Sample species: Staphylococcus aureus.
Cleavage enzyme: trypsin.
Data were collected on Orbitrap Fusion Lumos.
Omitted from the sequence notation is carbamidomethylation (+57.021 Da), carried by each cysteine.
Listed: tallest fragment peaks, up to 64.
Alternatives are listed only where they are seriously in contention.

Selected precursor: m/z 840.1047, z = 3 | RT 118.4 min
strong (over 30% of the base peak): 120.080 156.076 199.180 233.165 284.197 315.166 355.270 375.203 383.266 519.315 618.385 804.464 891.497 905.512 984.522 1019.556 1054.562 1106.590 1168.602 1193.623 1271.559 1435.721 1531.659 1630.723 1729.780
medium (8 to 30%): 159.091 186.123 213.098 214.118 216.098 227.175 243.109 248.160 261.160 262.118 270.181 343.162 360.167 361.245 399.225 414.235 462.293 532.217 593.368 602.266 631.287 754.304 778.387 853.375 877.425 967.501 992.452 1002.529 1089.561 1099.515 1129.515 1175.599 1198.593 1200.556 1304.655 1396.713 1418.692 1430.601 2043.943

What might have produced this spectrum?
#1 LLGVLNMNEVNQSSNTWVGTLTK (99%)

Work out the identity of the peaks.
y2 248.160, y3 361.245, y4 462.293, y5 519.315, y6 618.385, y7 804.464, y8 905.512, y9 1019.556, y10 1106.590, y11 1193.623, y13 1435.721, b2 227.175, b3 284.197, b4 383.266, b9 984.522, y9-NH3 1002.529, y10-NH3 1089.561, y11-H2O 1175.599, y12-NH3 1304.655, y13-NH3 1418.692, b6-NH3 593.368, b9-NH3 967.501, a2 199.180, a4 355.270, internal VN-CO 186.123, internal VN 214.118, internal QS 216.098, internal NQ 243.109, internal LGV 270.181, internal NEV 343.162, W immonium 159.091

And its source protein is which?
Phage capsid protein (E2FZQ5), residues 65 to 87 (shared; other genes: 6).

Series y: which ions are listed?
y2, y3, y4, y5, y6, y7, y8, y9, y10, y11 and y13.

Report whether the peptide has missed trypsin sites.
Zero.